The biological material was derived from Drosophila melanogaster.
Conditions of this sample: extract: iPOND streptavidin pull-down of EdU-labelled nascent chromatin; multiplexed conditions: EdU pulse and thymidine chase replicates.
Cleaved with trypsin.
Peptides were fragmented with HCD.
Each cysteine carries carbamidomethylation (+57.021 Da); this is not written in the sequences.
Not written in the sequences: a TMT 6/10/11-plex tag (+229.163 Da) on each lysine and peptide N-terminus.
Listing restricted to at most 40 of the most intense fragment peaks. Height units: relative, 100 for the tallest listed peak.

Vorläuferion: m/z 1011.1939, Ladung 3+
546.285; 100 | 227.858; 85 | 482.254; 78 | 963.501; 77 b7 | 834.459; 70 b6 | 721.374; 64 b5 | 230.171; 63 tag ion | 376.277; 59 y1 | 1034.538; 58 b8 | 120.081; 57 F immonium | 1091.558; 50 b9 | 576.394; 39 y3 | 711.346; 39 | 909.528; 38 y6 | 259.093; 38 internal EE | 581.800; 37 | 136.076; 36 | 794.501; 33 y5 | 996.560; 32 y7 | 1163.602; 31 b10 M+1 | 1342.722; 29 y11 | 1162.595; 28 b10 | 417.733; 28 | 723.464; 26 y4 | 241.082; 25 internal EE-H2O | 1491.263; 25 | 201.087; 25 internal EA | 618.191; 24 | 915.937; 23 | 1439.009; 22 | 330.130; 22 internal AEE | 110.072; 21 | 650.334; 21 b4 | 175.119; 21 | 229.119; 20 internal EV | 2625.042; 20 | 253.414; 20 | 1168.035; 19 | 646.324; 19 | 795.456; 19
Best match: GFESALEAGAEEVAVFGAASDAFSLK, probability 99%
Modifications: only the fixed ones; Chemical formula: C131[13C]8H213N29[15N]2O44; Calculated mass: 3030.5592 Da; Explained intensity: 59%; Cleavages seen: 14 of 25; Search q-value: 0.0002; Neutral mass: 3030.560 Da